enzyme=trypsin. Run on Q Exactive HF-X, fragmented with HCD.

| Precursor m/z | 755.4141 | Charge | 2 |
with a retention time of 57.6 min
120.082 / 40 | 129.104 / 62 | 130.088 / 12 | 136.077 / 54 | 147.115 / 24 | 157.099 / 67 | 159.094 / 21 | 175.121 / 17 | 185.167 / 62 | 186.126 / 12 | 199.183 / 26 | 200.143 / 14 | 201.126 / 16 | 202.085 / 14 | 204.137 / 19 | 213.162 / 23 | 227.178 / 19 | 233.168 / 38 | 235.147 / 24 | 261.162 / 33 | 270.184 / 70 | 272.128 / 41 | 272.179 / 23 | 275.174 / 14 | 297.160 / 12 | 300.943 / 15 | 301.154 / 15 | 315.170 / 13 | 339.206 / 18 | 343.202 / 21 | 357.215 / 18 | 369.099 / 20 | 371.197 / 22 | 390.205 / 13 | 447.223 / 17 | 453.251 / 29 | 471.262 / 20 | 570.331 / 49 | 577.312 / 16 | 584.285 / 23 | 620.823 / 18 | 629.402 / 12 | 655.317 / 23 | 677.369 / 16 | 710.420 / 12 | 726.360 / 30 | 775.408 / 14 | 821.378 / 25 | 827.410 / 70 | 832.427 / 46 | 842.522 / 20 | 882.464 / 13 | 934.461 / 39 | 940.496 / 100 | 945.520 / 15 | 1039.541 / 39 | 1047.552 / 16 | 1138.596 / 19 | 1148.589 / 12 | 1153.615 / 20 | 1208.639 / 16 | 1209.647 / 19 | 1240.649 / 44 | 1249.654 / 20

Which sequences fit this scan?
[Carbamyl]-LISNVITAAHNEGK (highly likely, 90%)

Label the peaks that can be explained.
129.104 = a1, 130.088 = y1-NH3, 147.115 = y1, 157.099 = b1, 185.167 = VI-CO internal, 186.126 = y2-H2O, 201.126 = IS internal, 202.085 = SN internal, 204.137 = y2, 213.162 = VI internal, 270.184 = b2, 301.154 = SNV internal, 315.170 = y3-H2O, 339.206 = b3-H2O, 357.215 = b3, 447.223 = y4, 453.251 = b4-H2O, 471.262 = b4, 570.331 = b5, 577.312 = y11^2, 584.285 = y5, 620.823 = y12^2, 655.317 = y6, 677.369 = y13^2, 726.360 = y7, 827.410 = y8, 940.496 = y9, 1153.615 = y11, 1240.649 = y12